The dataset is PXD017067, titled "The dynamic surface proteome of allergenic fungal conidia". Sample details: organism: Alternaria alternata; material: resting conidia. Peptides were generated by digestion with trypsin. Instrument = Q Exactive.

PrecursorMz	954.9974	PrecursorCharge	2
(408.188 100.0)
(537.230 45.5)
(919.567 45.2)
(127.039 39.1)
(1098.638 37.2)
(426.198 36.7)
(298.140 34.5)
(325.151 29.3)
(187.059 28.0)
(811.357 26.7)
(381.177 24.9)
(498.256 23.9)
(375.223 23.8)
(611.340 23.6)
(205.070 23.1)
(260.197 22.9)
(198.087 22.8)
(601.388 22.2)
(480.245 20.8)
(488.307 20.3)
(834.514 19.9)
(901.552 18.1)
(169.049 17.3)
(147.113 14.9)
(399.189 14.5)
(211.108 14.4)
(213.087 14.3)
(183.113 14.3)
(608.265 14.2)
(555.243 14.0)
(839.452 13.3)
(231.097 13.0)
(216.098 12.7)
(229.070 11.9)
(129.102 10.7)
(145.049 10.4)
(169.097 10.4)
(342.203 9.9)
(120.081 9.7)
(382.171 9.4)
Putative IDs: {"(-17.03)-QVNTEANAPAETVIIDLK": "99%"}
Chemical formula: C83H137N21O30
Calculated monoisotopic mass: 1907.9840 Da
Precursor error: -2.0 ppm
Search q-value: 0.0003
Precursor neutral mass: 1907.980 Da
Residues the ladder does not order: Q1-V2, A6-A8, P9-V13
Peak labels: 129.102 [y1-H2O] | 147.113 [y1] | 169.097 [int(AP)] | 183.113 [a2] | 198.087 [int(NT-H2O)] | 211.108 [b2] | 213.087 [int(TE-H2O)] | 216.098 [int(NT)] | 231.097 [int(TE)] | 260.197 [y2] | 298.140 [int(PAE)] | 325.151 [b3] | 342.203 [int(IID)] | 375.223 [y3] | 399.189 [int(PAET)] | 408.188 [b4-H2O] | 426.198 [b4] | 488.307 [y4] | 498.256 [int(PAETV)] | 537.230 [b5-H2O] | 555.243 [b5] | 601.388 [y5] | 608.265 [b6-H2O] | 611.340 [int(PAETVI)] | 811.357 [b8] | 1098.638 [y10]